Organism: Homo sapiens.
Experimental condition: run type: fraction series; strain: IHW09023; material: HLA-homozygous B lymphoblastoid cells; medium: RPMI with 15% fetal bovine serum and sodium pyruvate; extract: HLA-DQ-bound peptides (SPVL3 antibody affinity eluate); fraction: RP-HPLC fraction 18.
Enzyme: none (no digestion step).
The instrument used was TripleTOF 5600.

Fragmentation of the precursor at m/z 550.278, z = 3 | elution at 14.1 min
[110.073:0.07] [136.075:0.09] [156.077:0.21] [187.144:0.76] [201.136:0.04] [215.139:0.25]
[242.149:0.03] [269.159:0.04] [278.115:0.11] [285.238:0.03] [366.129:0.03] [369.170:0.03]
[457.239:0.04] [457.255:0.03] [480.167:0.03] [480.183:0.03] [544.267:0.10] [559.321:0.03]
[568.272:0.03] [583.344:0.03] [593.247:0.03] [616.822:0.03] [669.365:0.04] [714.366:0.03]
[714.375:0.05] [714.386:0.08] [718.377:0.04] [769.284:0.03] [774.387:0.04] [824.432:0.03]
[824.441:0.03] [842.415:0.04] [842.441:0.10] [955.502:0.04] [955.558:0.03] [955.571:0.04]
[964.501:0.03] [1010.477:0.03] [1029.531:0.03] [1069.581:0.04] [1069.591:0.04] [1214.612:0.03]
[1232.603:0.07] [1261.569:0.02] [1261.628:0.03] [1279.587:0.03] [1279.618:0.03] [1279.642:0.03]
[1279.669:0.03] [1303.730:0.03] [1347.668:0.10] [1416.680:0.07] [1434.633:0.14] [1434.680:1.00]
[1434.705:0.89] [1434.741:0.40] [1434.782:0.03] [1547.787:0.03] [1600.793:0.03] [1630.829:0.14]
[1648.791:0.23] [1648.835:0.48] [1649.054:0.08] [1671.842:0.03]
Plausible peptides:
1) TLSDYNIQKESTLH (99%)
Monoisotopic mass: 1647.8104 Da; Backbone bonds with an ion: 12 of 13; Measured neutral mass: 1647.812 Da; Stretches of unproven order: K9-E10
Identified fragments:
[110.073:0.07] [immonium H] [136.075:0.09] [immonium Y] [156.077:0.21] [y1+] [187.144:0.76] [a2+] [201.136:0.04] [unknown] [215.139:0.25] [b2+]
[242.149:0.03] [internal IQ] [269.159:0.04] [y2+] [278.115:0.11] [internal YN] [285.238:0.03] [unknown] [366.129:0.03] [internal SDY] [369.170:0.03] [unknown]
[457.239:0.04] [y4+] [457.255:0.03] [unknown] [480.167:0.03] [internal SDYN] [480.183:0.03] [unknown] [544.267:0.10] [parent-H2O+++] [559.321:0.03] [unknown]
[568.272:0.03] [y5-H2O+] [583.344:0.03] [unknown] [593.247:0.03] [unknown] [616.822:0.03] [y10++] [669.365:0.04] [unknown] [714.366:0.03] [unknown]
[714.375:0.05] [y6+] [714.386:0.08] [unknown] [718.377:0.04] [unknown] [769.284:0.03] [unknown] [774.387:0.04] [y13++] [824.432:0.03] [y7-H2O+]
[824.441:0.03] [unknown] [842.415:0.04] [unknown] [842.441:0.10] [y7+] [955.502:0.04] [y8+] [955.558:0.03] [unknown] [955.571:0.04] [unknown]
[964.501:0.03] [unknown] [1010.477:0.03] [unknown] [1029.531:0.03] [unknown] [1069.581:0.04] [y9+] [1069.591:0.04] [unknown] [1214.612:0.03] [y10-H2O+]
[1232.603:0.07] [y10+] [1261.569:0.02] [unknown] [1261.628:0.03] [b11-H2O+] [1279.587:0.03] [unknown] [1279.618:0.03] [b11+] [1279.642:0.03] [unknown]
[1279.669:0.03] [unknown] [1303.730:0.03] [unknown] [1347.668:0.10] [y11+] [1416.680:0.07] [y12-H2O+] [1434.633:0.14] [unknown] [1434.680:1.00] [y12+]
[1434.705:0.89] [unknown] [1434.741:0.40] [unknown] [1434.782:0.03] [unknown] [1547.787:0.03] [y13+] [1600.793:0.03] [unknown] [1630.829:0.14] [unknown]
[1648.791:0.23] [unknown] [1648.835:0.48] [parent+] [1649.054:0.08] [unknown] [1671.842:0.03] [unknown]